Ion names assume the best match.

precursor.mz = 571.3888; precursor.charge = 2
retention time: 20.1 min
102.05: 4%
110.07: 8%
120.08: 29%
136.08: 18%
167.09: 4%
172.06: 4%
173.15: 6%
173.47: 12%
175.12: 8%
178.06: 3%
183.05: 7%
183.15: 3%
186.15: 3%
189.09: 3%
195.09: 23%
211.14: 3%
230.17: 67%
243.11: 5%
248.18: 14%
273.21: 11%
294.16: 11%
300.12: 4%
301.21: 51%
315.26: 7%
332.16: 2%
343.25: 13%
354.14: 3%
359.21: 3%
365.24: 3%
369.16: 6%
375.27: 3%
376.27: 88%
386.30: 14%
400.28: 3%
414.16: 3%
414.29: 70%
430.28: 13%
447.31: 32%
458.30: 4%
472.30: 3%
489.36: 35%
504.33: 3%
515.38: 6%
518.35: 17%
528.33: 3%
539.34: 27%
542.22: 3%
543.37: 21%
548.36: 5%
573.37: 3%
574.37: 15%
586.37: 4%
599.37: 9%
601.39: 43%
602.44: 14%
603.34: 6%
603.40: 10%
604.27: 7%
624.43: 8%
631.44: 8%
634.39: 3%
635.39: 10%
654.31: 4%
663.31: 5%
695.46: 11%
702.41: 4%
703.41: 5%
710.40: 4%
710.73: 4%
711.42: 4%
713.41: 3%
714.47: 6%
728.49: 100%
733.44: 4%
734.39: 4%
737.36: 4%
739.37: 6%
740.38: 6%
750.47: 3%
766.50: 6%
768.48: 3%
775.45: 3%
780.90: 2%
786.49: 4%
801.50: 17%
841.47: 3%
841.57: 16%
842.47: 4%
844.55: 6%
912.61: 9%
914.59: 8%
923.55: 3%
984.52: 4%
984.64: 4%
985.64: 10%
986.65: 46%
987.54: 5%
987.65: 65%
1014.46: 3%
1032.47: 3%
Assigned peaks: whole tag = 230.17, a1 = 273.21, b1 = 301.21, y1 = 376.27, a2 = 386.30, b2 = 414.29, y2-NH3 = 430.28, y2 = 447.31, y3 = 518.35, b4 = 624.43, y4 = 631.44, b5 = 695.46, y5 = 728.49, b6 = 766.50, y6 = 841.57
Interpretation: (+229.16)-ALPLAAK(+229.16)
Chance of being right: 0.99
Could also be: n/a
Chemical formula: C48[13C]8H98N10[15N]2O12
Calculated monoisotopic mass: 1140.7636 Da
Error: -0.5 ppm
Matched intensity: 42%
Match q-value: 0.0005
Species: Chaetomium thermophilum
Observed mass: 1140.763 Da
Residues the ladder does not order: none

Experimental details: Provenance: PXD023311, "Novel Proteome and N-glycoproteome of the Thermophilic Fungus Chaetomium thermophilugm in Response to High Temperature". Sample origin: Thermochaetoides thermophila. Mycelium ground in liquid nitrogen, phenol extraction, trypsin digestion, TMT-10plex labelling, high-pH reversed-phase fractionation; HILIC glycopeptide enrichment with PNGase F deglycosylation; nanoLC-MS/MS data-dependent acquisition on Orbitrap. Experimental condition: strain: CGMCC 3.17990; material: mycelium; medium: CCM medium; time: 3 days growth; temperature: 30, 50 and 55 °C mixed in one TMT set; fraction: 8. The peptides result from digestion with trypsin. Recorded with HCD fragmentation (instrument: Q Exactive Plus).